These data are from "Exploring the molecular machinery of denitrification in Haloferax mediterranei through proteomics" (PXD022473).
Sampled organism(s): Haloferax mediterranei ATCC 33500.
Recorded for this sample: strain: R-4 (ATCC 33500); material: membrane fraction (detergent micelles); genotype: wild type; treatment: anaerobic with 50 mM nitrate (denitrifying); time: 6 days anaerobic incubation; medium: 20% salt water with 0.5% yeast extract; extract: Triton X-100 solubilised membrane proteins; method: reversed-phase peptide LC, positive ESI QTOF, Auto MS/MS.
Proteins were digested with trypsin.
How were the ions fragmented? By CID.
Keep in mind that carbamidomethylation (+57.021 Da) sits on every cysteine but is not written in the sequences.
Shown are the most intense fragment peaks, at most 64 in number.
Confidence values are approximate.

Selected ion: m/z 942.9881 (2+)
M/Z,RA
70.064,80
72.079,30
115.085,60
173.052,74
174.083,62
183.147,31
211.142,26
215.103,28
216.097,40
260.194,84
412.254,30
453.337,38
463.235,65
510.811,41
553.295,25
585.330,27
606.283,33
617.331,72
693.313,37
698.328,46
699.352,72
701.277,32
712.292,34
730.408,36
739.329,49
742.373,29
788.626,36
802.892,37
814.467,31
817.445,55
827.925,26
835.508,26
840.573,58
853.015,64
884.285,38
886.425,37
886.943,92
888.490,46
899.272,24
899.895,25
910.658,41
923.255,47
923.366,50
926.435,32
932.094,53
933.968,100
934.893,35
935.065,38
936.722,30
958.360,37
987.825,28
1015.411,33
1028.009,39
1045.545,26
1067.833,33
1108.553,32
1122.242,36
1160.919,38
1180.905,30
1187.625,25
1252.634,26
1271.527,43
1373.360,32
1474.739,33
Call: IPAESAEDLAASLPMEIK
Estimated probability: 99%
Close rivals: none in contention
Mods: none
Molecular formula: C82H137N19O29S
Calculated monoisotopic mass: 1883.9550 Da
Precursor mass error: +3.5 ppm
Bond coverage: 10 of 17
Protein: DUF2267 domain-containing protein (HFX_1777, I3R5H2)
Peak assignments: 260.194 y2, 617.331 y5, 730.408 y6, 817.445 y7, 888.490 y8, 1187.625 y11, 1474.739 y14, 886.425 y17^2, 211.142 b2, 698.328 b7, 926.435 b9, 183.147 a2, 933.968 p-H2O^2, 70.064 imm(P)